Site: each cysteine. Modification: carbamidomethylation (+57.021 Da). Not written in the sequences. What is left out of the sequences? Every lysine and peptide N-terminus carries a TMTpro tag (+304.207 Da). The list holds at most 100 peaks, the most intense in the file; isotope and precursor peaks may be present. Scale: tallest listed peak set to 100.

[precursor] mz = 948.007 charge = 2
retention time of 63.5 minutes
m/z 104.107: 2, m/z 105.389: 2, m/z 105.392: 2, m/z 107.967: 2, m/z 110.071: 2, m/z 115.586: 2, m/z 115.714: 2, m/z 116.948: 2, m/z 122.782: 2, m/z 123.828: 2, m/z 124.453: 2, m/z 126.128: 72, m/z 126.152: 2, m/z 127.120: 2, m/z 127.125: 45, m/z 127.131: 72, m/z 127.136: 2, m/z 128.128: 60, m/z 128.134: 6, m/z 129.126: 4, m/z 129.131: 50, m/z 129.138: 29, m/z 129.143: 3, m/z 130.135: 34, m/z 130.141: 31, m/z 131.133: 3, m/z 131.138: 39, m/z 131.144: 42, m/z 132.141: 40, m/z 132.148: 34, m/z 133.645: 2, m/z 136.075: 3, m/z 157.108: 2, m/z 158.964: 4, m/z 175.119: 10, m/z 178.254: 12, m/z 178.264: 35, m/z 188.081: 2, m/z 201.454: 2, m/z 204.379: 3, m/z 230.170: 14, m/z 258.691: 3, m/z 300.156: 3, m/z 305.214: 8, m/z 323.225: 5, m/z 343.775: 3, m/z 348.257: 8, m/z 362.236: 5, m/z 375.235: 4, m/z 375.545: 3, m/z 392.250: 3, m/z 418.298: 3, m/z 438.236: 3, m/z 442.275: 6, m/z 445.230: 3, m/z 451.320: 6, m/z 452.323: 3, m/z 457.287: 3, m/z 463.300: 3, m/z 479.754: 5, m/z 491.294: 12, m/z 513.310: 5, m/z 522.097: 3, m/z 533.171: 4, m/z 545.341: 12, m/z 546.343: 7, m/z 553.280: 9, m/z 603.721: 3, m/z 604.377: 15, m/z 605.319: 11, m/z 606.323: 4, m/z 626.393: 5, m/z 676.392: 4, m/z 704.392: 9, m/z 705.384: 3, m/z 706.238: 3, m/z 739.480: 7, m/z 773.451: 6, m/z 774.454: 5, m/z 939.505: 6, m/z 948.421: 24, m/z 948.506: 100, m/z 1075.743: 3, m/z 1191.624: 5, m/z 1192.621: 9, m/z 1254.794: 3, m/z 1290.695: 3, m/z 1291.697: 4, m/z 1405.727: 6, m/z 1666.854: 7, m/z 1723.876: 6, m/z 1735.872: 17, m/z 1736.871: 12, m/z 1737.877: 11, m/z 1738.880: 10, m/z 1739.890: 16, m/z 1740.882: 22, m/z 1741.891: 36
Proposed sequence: GENVSTTEVEAVLSR, almost certain
Molecular formula: C73[13C]7H136N20[15N]2O30 | Monoisotopic mass: 1893.9968 Da | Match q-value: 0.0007 | Protein match: Long-chain fatty acid transport protein 1 (Slc27a1, Q60714) | Location: 516-530 | Protein's organism: Mus musculus | Measured neutral mass: 1893.999 Da
Peak labels: y1 at 175.119, y3 at 375.235, y5 at 545.341, y7 at 773.451, y11 at 1191.624, y12 at 1290.695, b1 at 362.236, b3 at 605.319, b4 at 704.392, y1-H2O at 157.108, a4 at 676.392, whole tag at 305.214, reporter at 126.128, reporter at 127.120, reporter at 127.125, reporter at 127.131, reporter at 127.136, reporter at 128.128, reporter at 128.134, reporter at 129.126, reporter at 129.131, reporter at 129.138, reporter at 129.143, reporter at 130.135, reporter at 130.141, reporter at 131.133, reporter at 131.138, reporter at 131.144, reporter at 132.141, reporter at 132.148, y5 isotope at 546.343, b3 isotope at 606.323, y7 isotope at 774.454, y12 isotope at 1291.697

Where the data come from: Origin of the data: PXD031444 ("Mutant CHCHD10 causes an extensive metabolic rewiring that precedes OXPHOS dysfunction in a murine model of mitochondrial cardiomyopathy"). This one is from Mus musculus. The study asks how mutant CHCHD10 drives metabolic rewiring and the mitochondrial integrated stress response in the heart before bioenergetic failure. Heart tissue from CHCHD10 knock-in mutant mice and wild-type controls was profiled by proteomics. Sample conditions: material: heart. Enzyme: trypsin. Spectra from Orbitrap Fusion Lumos, fragmentation method HCD.